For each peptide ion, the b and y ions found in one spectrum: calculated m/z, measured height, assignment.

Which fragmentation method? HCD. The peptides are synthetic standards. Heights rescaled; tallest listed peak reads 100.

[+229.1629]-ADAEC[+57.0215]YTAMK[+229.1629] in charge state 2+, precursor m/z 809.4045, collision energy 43
* 301.207; 25 <b1>
* 376.276; 40 <y1>
* 416.234; 100 <b2>
* 487.271; 28 <b3>
* 507.316; 25 <y2>
* 578.353; 25 <y3>
* 616.314; 39 <b4>
* 679.401; 19 <y4>
* 776.345; 33 <b5>
* 842.464; 6 <y5>
* 939.408; 17 <b6>
* 1002.495; 10 <y6>
* 1040.456; 12 <b7>
* 1111.493; 8 <b8>
* 1131.538; 3 <y7>
* 1202.575; 5 <y8>
* 1242.533; 4 <b9>

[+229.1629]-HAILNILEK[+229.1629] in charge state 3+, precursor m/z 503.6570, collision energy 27
* 276.179; 5 <b3 2+>
* 309.705; 6 <y3 2+>
* 332.721; 12 <b4 2+>
* 366.247; 1 <y4 2+>
* 367.229; 3 <b1>
* 376.276; 22 <y1>
* 389.742; 100 <b5 2+>
* 423.268; 1 <y5 2+>
* 438.266; 7 <b2>
* 446.284; 41 <b6 2+>
* 479.810; 1 <y6 2+>
* 502.826; 2 <b7 2+>
* 505.318; 71 <y2>
* 551.350; 17 <b3>
* 567.348; 1 <b8 2+>
* 618.402; 54 <y3>
* 664.434; 10 <b4>
* 731.486; 6 <y4>
* 778.477; 24 <b5>
* 845.529; 4 <y5>
* 891.561; 7 <b6>

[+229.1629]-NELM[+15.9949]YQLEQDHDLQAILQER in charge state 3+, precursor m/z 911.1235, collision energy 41
* 175.119; 49 <y1>
* 304.162; 11 <y2>
* 344.213; 28 <b1>
* 432.220; 14 <y3>
* 473.256; 96 <b2>
* 545.304; 30 <y4>
* 586.340; 100 <b3>
* 611.831; 6 <y10 2+>
* 658.388; 23 <y5>
* 729.425; 39 <y6>
* 733.375; 52 <b4>
* 857.484; 34 <y7>
* 881.401; 7 <b12 2+>
* 896.439; 9 <b5>
* 970.568; 60 <y8>
* 1024.497; 9 <b6>
* 1085.595; 34 <y9>
* 1222.654; 23 <y10>
* 1337.681; 8 <y11>
* 1465.739; 3 <y12>

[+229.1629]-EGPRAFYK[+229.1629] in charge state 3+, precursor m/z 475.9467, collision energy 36
* 270.173; 4 <y2 2+>
* 335.198; 48 <b4 2+>
* 343.707; 3 <y3 2+>
* 359.213; 38 <b1>
* 370.716; 6 <b5 2+>
* 376.276; 88 <y1>
* 416.234; 52 <b2>
* 444.250; 8 <b6 2+>
* 457.276; 1 <y5 2+>
* 505.803; 8 <y6 2+>
* 525.782; 13 <b7 2+>
* 534.314; 75 <y7 2+>
* 539.339; 100 <y2>
* 669.388; 2 <b4>
* 686.407; 42 <y3>
* 757.445; 39 <y4>
* 887.494; 2 <b6>

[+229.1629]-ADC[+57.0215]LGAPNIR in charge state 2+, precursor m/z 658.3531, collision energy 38
* 175.119; 100 <y1>
* 288.203; 8 <y2>
* 301.207; 22 <b1>
* 416.234; 66 <b2>
* 499.299; 28 <y4>
* 570.336; 9 <y5>
* 576.265; 28 <b3>
* 627.357; 25 <y6>
* 689.349; 17 <b4>
* 740.441; 13 <y7>
* 746.370; 51 <b5>
* 817.408; 83 <b6>
* 900.472; 47 <y8>
* 1015.499; 19 <y9>
* 1028.503; 22 <b8>

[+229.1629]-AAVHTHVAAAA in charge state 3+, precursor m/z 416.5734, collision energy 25
* 161.092; 19 <y2>
* 423.743; 41 <b6 2+>
* 471.313; 3 <b3>
* 473.277; 40 <b7 2+>
* 508.796; 67 <b8 2+>
* 544.314; 100 <b9 2+>
* 579.833; 26 <b10 2+>
* 608.372; 2 <b4>
* 709.419; 3 <b5>